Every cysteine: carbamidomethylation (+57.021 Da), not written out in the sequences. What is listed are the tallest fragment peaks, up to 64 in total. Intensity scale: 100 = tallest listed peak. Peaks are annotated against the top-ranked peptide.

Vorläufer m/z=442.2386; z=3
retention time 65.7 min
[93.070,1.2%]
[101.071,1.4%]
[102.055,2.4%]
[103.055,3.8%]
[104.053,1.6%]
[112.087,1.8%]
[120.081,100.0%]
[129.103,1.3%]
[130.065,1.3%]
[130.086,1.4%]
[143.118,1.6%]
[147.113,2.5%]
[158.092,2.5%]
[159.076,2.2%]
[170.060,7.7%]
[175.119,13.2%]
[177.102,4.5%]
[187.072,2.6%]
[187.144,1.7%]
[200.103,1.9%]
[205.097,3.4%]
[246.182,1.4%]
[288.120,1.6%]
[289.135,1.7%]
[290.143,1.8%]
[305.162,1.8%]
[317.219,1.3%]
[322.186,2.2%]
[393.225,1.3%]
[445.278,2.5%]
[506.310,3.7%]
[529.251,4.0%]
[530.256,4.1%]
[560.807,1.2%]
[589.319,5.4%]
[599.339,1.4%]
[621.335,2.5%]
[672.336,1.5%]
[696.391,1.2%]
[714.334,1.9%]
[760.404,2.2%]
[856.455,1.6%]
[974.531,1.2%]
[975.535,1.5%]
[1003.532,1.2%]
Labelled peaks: 175.12 [y1], 322.19 [y2], 506.31 [y4], 621.34 [y5], 560.81 [y9(2+)], 589.32 [y10(2+)], 205.10 [b2], 1003.53 [b9], 158.09 [y1-NH3], 305.16 [y2-NH3], 760.40 [y6-NH3], 974.53 [y8-NH3], 530.26 [b5-H2O], 177.10 [a2], 159.08 [internal-GE-CO], 187.07 [internal-GE], 288.12 [internal-GET], 102.06 [imm. E], 112.09 [imm. R-NH3], 120.08 [imm. F]
Best match: FGETIRDALFR
Confidence in the match: firm, 99%
Modifications: none; Calculated mass: 1323.6935 Da; Precursor mass error: +0.3 ppm; Matched intensity: 76%; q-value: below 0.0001; Neutral mass: 1323.694 Da; Residues whose order the peaks leave open: E3-R6, A8-L9

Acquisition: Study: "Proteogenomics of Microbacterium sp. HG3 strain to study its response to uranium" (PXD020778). The sample is from Microbacterium sp. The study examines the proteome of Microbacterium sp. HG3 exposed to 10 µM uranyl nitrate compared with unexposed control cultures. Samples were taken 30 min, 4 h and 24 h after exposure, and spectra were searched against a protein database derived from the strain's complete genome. Conditions of this sample: strain: HG3. The proteins had been digested by trypsin. Recorded on Q Exactive HF.